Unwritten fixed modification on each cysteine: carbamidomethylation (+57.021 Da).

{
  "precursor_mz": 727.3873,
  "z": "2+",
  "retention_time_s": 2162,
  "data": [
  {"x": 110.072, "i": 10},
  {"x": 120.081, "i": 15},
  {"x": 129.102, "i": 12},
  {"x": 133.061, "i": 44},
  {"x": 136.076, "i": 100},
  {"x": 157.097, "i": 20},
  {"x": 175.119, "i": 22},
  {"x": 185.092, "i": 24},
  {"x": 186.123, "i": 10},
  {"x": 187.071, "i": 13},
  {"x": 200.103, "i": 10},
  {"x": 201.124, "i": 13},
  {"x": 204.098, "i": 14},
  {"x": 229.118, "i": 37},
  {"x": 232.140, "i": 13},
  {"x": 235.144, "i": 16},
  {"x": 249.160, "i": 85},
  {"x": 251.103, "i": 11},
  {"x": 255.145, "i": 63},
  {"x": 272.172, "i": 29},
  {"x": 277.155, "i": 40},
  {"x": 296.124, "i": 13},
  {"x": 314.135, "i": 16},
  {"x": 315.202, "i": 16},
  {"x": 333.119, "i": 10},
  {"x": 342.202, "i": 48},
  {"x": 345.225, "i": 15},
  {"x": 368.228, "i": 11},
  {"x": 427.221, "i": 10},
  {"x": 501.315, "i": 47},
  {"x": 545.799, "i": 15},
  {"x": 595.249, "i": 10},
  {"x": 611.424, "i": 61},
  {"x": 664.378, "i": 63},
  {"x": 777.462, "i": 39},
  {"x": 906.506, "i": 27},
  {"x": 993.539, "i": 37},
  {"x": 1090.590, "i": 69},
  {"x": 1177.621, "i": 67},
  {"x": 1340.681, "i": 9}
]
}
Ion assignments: 175.12 is y1 | 232.14 is y2 | 345.23 is y3 | 501.32 is y5 | 664.38 is y6 | 777.46 is y7 | 906.51 is y8 | 993.54 is y9 | 1090.59 is y10 | 545.80 is y10++ | 1177.62 is y11 | 1340.68 is y12 | 277.16 is b2 | 249.16 is a2 | 129.10 is GV-CO internal | 157.10 is GV internal | 185.09 is SP internal | 251.10 is YS internal | 296.12 is PSE-H2O internal | 314.14 is PSE internal | 427.22 is PSEL internal | 136.08 is imm. Y
Top hit: IYSPSELYGVIGR (prob. 99%)
Formula: C67H104N16O20; Calculated monoisotopic mass: 1452.7613 Da; Bonds covered: 11 of 12; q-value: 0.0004; Protein match: Uncharacterized protein (A1356_21575, A0AA91DI26); Location: 129-141; Neutral mass: 1452.760 Da

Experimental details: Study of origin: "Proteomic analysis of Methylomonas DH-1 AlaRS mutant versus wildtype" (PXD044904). The sample comes from Methylomonas sp. The sample: strain: DH-1; material: cells; medium: nitrate mineral salts medium with 20% methane. The sample was digested using trypsin. Spectra were acquired by HCD fragmentation; the instrument was Q Exactive Plus.